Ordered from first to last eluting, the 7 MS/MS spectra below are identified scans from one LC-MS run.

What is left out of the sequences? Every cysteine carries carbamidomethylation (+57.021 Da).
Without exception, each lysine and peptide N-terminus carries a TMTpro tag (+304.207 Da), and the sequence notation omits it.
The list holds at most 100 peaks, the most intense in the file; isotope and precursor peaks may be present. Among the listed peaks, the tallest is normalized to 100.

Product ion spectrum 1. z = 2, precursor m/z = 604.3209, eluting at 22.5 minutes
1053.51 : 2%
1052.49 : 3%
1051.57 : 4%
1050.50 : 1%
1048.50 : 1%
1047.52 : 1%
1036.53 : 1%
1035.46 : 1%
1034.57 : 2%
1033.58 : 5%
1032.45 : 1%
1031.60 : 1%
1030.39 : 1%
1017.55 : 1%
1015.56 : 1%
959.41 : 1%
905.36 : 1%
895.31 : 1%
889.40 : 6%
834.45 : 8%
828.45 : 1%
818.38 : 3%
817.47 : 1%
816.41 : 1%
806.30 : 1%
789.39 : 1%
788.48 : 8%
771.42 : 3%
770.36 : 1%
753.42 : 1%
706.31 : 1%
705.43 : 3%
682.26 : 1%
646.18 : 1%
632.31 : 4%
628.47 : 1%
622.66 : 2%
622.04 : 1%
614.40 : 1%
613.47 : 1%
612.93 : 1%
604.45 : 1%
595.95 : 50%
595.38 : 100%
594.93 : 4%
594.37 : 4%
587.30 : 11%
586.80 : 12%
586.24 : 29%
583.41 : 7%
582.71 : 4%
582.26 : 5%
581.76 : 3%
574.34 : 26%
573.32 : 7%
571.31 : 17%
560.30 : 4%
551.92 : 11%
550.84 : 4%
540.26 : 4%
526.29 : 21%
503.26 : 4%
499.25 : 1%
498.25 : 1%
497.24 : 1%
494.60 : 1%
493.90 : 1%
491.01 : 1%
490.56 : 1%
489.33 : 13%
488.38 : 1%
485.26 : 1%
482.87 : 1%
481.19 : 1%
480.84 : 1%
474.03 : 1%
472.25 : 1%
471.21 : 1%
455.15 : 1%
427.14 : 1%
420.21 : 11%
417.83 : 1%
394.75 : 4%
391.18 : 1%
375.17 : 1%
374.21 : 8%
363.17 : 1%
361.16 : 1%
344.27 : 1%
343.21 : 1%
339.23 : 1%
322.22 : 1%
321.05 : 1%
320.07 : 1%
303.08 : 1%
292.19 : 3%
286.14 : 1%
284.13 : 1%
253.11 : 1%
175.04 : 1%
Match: DREEAAGR - very strong, 99%
PTMs: only the fixed ones
Molecular formula: C42[13C]7H83N15[15N]2O18
Calculated monoisotopic mass: 1206.6278 Da
Measured neutral mass: 1206.627 Da
Fragment matches:
* 595.38 = precursor-H2O²⁺
* 420.21 = b1
* 788.48 = y7
* 834.45 = b4
* 374.21 = y4
* 1033.58 = b7
* 503.26 = y5
* 394.75 = y7²⁺
* 632.31 = y6
* 705.43 = b3
* 771.42 = y7-NH3
* 1034.57 = b7 13C
* 789.39 = y7 13C
* 375.17 = y4 13C
* 706.31 = b3 13C

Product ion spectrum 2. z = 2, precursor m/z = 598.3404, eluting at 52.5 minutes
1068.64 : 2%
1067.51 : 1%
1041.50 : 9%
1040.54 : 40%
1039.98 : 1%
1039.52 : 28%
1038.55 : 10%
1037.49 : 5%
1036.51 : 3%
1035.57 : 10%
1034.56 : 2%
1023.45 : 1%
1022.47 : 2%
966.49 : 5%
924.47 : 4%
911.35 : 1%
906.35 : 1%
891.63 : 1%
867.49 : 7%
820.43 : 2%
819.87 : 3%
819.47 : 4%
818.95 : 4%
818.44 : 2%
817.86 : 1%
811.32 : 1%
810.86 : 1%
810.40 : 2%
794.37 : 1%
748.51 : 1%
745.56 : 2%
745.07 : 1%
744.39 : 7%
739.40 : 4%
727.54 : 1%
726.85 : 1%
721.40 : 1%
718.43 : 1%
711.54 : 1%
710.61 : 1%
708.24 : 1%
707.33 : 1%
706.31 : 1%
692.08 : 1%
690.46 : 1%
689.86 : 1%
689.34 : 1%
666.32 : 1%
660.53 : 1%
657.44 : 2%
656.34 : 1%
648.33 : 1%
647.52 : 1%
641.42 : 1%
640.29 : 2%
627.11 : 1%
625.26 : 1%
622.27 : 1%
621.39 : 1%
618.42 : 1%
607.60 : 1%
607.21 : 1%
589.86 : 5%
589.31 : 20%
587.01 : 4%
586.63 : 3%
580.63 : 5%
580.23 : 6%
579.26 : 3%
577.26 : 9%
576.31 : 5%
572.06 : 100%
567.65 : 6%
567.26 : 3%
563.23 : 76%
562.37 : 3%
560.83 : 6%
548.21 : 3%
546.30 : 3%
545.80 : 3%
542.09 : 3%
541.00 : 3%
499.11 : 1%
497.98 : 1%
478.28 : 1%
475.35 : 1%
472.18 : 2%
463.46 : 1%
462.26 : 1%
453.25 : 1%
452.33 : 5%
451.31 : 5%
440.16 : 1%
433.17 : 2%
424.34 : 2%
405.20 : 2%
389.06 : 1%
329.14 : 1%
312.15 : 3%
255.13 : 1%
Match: FSTVQGPR - strong, 90%
PTMs: only the fixed ones
Molecular formula: C47[13C]7H87N13[15N]2O15
Calculated monoisotopic mass: 1194.6682 Da
Measured neutral mass: 1194.666 Da
Fragment matches:
* 589.31 = precursor-H2O²⁺
* 867.49 = b5
* 744.39 = y7
* 452.33 = b1
* 924.47 = b6
* 739.40 = b4
* 312.15 = y3-NH3
* 453.25 = b1 13C

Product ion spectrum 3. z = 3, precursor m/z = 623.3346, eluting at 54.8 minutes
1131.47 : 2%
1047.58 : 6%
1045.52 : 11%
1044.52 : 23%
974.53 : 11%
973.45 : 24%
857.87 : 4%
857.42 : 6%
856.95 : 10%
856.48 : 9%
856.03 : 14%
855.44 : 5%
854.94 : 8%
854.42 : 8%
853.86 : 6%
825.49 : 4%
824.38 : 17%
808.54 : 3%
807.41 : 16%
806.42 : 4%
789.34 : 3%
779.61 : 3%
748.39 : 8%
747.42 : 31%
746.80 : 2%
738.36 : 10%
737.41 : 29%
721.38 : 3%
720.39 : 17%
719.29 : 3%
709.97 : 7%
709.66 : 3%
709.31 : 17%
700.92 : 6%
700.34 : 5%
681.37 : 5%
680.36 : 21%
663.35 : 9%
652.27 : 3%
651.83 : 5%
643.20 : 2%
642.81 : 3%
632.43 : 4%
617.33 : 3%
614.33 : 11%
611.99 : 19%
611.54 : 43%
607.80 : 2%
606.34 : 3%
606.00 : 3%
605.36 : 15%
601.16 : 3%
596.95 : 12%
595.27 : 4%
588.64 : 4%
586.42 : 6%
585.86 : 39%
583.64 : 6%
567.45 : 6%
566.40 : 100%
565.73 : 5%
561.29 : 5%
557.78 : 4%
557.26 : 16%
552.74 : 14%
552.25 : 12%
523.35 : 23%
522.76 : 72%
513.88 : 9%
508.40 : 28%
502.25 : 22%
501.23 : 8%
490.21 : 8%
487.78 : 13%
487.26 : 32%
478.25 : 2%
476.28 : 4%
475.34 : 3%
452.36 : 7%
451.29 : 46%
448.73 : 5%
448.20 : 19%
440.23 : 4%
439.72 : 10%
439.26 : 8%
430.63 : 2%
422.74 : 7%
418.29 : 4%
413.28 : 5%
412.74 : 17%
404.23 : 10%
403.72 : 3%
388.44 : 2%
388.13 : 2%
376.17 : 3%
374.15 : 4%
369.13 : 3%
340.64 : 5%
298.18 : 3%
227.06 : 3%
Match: IVDDPEASGNDK - very strong, 99%
PTMs: only the fixed ones
Molecular formula: C67[13C]14H132N16[15N]4O29
Calculated monoisotopic mass: 1866.9820 Da
Measured neutral mass: 1866.982 Da
Fragment matches:
* 566.40 = y2 or b8²⁺
* 522.76 = b7²⁺
* 451.29 = y1
* 585.86 = b9-H2O²⁺
* 487.26 = b6²⁺
* 747.42 = b4
* 737.41 = y4
* 973.45 = b6
* 1044.52 = b7
* 680.36 = y3
* 448.20 = y6²⁺
* 412.74 = y5²⁺
* 720.39 = y4-NH3
* 824.38 = y5
* 709.31 = b11²⁺
* 807.41 = y5-NH3
* 557.26 = b8-H2O²⁺
* 552.25 = y8-H2O²⁺
* 614.33 = b3-H2O
* 1045.52 = b7 13C
* 974.53 = b6 13C
* 738.36 = y4 13C
* 663.35 = y3-NH3
* 513.88 = b7-H2O²⁺
* 439.26 = y6-H2O²⁺
* 748.39 = b4 13C
* 452.36 = y1 13C
* 681.37 = y3 13C
* 651.83 = b10²⁺
* 561.29 = y8²⁺
* 418.29 = b1
* 825.49 = y5 13C
* 806.42 = y5-H2O
* 632.43 = b3
* 808.54 = y5-NH3 13C
* 721.38 = y4-NH3 13C
* 1131.47 = b8

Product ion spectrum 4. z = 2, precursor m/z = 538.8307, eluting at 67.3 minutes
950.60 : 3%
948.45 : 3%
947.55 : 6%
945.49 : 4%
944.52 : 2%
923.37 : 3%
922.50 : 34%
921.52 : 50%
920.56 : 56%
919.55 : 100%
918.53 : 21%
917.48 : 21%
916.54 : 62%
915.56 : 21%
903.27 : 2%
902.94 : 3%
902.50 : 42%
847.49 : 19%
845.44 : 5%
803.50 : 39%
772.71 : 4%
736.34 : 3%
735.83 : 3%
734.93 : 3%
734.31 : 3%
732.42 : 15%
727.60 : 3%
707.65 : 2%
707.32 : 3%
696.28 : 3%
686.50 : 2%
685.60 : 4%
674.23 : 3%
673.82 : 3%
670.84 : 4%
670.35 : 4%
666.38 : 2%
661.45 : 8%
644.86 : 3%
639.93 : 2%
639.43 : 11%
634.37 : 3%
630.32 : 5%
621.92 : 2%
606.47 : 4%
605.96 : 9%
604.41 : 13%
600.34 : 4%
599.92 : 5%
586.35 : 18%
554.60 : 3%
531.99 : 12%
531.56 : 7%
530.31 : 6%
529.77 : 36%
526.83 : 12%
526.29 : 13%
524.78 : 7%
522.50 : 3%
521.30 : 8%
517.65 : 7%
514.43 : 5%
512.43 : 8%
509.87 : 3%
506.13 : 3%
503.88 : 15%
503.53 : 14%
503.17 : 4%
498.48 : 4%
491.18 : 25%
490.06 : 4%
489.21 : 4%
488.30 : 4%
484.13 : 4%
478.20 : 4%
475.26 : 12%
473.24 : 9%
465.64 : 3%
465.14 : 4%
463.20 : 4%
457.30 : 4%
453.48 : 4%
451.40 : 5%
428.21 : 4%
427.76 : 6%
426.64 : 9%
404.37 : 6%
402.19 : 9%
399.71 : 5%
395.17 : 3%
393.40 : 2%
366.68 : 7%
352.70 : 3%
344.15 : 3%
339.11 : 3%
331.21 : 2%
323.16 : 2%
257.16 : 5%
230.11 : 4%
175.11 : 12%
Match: WLGAAVR - very strong, 98%
PTMs: only the fixed ones
Molecular formula: C44[13C]7H82N12[15N]2O11
Calculated monoisotopic mass: 1075.6463 Da
Measured neutral mass: 1075.647 Da
Fragment matches:
* 902.50 = b6
* 803.50 = b5
* 529.77 = precursor-H2O²⁺
* 491.18 = b1
* 586.35 = y6 or b2-H2O
* 732.42 = b4
* 604.41 = b2
* 175.11 = y1
* 473.24 = y5
* 661.45 = b3
* 257.16 = y2-NH3
* 463.20 = a1

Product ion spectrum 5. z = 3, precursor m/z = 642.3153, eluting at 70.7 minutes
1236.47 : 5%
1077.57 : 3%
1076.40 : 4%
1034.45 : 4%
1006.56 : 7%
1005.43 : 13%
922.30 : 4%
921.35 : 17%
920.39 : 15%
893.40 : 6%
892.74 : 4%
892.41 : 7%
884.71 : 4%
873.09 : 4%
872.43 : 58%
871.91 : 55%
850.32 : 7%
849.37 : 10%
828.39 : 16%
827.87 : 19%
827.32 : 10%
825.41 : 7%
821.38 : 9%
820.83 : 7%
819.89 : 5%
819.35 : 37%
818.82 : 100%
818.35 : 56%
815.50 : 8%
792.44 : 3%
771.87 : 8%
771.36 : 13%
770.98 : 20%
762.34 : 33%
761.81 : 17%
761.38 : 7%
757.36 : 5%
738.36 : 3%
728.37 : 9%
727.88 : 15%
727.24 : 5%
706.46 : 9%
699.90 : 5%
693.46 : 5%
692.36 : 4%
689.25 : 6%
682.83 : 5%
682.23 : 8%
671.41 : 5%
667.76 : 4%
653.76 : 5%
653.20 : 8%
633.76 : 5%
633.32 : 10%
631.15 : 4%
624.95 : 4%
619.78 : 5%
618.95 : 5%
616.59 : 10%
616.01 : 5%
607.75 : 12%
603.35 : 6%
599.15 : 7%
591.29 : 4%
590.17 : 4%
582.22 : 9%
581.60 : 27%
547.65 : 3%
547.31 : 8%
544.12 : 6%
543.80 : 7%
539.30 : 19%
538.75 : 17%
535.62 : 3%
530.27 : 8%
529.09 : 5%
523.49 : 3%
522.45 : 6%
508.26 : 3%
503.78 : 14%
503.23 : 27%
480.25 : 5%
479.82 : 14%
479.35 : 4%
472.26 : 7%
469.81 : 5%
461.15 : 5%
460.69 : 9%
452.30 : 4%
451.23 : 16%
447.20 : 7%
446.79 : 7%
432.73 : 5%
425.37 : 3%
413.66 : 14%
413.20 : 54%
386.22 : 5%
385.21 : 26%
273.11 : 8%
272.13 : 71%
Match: SAGADWIACCGSLPR - strong, 90%
PTMs: only the fixed ones
Molecular formula: C75[13C]7H130N22[15N]2O25S2
Calculated monoisotopic mass: 1923.9256 Da
Measured neutral mass: 1923.924 Da
Fragment matches:
* 272.13 = y2
* 818.35 = b13-H2O²⁺
* 503.23 = b7²⁺
* 385.21 = y3
* 770.98 = b12²⁺
* 827.87 = b13²⁺
* 761.81 = b12-H2O²⁺
* 538.75 = b8²⁺
* 920.39 = y8
* 1005.43 = b7
* 849.37 = y7
* 460.69 = y8²⁺
* 706.46 = b5
* 892.41 = b6
* 1006.56 = b7 13C
* 850.32 = y7 13C
* 472.26 = y4
* 689.25 = y6
* 386.22 = y3 13C
* 1236.47 = b9
* 1076.40 = b8
* 667.76 = y11²⁺
* 1077.57 = b8 13C
* 425.37 = y7²⁺

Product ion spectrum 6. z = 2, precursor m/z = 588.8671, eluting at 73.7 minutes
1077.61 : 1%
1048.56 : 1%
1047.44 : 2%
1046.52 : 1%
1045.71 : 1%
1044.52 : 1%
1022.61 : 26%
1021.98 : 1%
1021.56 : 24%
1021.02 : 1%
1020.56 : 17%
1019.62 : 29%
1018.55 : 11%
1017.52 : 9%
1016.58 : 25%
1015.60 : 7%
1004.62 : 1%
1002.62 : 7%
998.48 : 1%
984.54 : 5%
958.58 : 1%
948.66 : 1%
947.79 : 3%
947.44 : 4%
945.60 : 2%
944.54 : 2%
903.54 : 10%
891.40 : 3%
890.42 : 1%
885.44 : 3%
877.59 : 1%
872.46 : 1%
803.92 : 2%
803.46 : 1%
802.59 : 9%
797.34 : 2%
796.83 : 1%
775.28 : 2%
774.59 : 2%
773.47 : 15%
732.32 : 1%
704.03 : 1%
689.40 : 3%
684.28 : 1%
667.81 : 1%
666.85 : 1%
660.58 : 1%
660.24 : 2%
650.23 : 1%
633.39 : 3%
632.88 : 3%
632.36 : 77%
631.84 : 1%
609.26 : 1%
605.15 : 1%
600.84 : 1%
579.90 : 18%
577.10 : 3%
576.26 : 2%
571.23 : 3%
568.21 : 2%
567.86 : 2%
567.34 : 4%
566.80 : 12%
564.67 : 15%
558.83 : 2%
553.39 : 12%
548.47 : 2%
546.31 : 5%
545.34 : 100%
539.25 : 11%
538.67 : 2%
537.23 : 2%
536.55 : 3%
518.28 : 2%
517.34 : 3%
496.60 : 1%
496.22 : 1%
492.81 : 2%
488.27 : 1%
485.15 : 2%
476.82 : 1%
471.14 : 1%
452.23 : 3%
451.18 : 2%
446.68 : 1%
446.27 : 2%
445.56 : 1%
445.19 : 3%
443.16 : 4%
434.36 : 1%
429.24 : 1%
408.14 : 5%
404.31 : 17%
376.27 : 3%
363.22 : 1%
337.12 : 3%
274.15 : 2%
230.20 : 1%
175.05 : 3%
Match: VLDGLTVR - very strong, 99%
PTMs: only the fixed ones
Molecular formula: C46[13C]7H94N12[15N]2O15
Calculated monoisotopic mass: 1175.7199 Da
Measured neutral mass: 1175.720 Da
Fragment matches:
* 545.34 = y5
* 632.36 = b3
* 579.90 = precursor-H2O²⁺
* 404.31 = b1
* 773.47 = y7
* 903.54 = b6
* 802.59 = b5
* 1002.62 = b7
* 546.31 = y5 13C
* 984.54 = b7-H2O
* 376.27 = a1
* 689.40 = b4
* 517.34 = b2
* 175.05 = y1
* 274.15 = y2
* 774.59 = y7 13C
* 803.46 = b5 13C

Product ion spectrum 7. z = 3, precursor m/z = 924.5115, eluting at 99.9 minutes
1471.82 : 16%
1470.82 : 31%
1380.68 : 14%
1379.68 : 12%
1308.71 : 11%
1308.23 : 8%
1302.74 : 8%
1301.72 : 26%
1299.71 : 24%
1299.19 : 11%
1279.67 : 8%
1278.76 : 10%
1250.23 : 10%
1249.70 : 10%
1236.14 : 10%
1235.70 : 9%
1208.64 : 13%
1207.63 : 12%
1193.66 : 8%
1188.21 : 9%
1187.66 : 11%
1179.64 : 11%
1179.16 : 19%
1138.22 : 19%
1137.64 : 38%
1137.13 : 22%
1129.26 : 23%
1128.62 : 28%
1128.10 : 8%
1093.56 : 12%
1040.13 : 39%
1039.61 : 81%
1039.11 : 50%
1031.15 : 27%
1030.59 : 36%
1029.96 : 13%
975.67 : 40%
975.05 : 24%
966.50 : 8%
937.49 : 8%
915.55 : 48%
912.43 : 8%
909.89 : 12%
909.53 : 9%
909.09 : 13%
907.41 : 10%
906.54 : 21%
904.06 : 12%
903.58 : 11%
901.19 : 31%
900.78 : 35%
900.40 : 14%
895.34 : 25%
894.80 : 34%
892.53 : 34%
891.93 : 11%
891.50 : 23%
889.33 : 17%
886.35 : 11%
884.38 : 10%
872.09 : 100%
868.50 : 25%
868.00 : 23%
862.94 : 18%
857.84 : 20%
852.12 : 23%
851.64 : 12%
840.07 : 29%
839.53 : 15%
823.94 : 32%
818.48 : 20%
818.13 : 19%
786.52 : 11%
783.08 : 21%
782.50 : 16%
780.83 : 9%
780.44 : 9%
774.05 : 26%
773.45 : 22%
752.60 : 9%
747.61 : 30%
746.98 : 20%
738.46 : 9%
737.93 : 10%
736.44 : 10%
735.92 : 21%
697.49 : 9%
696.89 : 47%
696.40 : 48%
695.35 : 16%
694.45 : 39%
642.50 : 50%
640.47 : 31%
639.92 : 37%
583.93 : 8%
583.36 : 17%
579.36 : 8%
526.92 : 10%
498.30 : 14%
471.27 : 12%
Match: AVPGAAAVCTVPWGTTAQSLAALVR - strong, 90%
PTMs: only the fixed ones
Molecular formula: C117[13C]7H204N32[15N]2O35S
Calculated monoisotopic mass: 2770.5125 Da
Measured neutral mass: 2770.513 Da
Fragment matches:
* 872.09 = b15²⁺
* 642.50 = y6
* 1470.82 = y14
* 1301.72 = b11
* 735.92 = y14²⁺
* 1471.82 = y14 13C
* 839.53 = y8-H2O
* 1299.19 = b24²⁺
* 1187.66 = y12
* 1249.70 = b23²⁺
* 1302.74 = b11 13C

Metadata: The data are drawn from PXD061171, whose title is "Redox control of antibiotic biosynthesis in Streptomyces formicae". The sample comes from Streptomyces formicae. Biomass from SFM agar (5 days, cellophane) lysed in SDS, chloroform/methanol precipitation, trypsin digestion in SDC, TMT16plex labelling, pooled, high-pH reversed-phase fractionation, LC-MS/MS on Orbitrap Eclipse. Conditions of this sample: material: whole-cell biomass; medium: SFM agar; time: 5 days growth. Digestion of the proteins employed trypsin. Peptides were fragmented with CID and the spectra were recorded on Orbitrap Eclipse. Fragments were measured at unit resolution, so match them within 0.5 m/z.